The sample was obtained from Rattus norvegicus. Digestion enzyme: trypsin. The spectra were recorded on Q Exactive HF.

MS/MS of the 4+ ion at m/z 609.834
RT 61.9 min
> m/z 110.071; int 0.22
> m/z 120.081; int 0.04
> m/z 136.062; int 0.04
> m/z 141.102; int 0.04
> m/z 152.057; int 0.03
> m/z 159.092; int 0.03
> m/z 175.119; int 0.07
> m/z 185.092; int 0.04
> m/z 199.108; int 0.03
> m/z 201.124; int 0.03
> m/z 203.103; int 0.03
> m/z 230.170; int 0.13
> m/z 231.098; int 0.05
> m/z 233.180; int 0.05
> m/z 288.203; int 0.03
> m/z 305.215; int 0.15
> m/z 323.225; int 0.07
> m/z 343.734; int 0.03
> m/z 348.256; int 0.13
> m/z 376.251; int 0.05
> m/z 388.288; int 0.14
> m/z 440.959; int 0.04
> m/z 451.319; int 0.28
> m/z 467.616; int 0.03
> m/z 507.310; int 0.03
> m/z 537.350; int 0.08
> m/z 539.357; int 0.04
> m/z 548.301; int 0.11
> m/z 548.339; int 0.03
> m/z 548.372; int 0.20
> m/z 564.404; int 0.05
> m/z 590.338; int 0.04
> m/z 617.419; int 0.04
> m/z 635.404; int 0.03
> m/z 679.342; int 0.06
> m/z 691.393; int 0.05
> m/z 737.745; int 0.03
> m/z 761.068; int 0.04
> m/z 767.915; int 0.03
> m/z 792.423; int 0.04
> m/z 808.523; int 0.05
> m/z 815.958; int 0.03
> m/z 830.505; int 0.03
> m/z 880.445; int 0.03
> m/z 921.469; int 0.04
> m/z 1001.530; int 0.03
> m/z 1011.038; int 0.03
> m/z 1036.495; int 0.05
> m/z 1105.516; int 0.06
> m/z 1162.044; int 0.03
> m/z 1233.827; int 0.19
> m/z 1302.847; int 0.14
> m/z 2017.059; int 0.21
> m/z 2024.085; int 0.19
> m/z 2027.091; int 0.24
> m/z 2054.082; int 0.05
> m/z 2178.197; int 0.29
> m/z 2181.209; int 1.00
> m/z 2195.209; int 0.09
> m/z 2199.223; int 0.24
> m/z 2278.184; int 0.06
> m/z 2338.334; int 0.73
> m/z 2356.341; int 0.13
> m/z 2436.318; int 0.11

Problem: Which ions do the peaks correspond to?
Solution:
ion	m/z
y1 +K[TMTpro]	451.319
y2 +P	548.372
y5 +PK[TMTpro]R	1233.827
y5(2+)	617.419
y6(3+) +S[Phospho]	467.616
b1 +[TMTpro]-A	376.251
b3 +GD	548.301
b4 +M	679.342
b5 +L	792.423
b6 +E	921.469
b7 +D	1036.495
y6-H3PO4	1302.847
y9-H3PO4(2+)	830.505
b8-H3PO4	1105.516
a1	348.256
precursor	2436.318
whole tag	305.215

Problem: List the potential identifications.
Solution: [TMTpro]-AGDMLEDS[Phospho]PK[TMTpro]RPK[TMTpro]
Probability correct: 99%

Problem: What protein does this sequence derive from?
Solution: Hepatoma-derived growth factor (Hdgf, Q8VHK7), residues 158 to 170.

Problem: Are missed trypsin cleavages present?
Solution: The count is 1, after K10.